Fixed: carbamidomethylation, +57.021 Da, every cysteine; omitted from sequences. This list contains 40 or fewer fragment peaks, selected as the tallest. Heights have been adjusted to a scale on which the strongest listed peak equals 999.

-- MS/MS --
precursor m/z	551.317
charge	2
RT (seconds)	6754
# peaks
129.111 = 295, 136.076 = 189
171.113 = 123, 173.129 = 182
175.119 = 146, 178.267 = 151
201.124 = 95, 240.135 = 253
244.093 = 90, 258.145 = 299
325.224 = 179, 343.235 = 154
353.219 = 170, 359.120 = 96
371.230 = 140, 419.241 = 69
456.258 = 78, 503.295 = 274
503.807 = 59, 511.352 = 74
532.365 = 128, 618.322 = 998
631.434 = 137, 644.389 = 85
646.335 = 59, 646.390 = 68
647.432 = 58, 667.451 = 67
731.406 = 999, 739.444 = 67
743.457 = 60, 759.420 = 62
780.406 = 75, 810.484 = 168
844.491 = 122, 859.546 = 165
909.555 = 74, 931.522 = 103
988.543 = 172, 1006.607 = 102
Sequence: LGSILN[+0.9840]GLTGR 99%
Calculated mass: 1100.6190 Da
Explained intensity: 61%
Observed mass: 1100.619 Da
Ion assignments: {"b(2)": 171.113, "internal-SI-CO": 173.129, "y(1)": 175.119, "internal-SI": 201.124, "b(3)-H2O": 240.135, "b(3)": 258.145, "a(4)": 343.235, "b(4)-H2O": 353.219, "b(4)": 371.230, "y(5)": 503.295, "y(6)": 618.322, "y(7)": 731.406, "y(8)": 844.491, "y(9)": 931.522, "y(10)": 988.543}

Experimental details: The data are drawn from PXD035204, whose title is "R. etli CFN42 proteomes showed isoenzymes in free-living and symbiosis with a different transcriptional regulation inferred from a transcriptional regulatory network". The sample was prepared from Rhizobium etli CFN 42. Experimental condition: strain: CFN42; material: free-living cells; setting: free-living culture; time: 6 h growth; medium: minimal medium with ammonium chloride and succinate. Cleaved with trypsin. MS2 spectra: HCD, acquired on LTQ.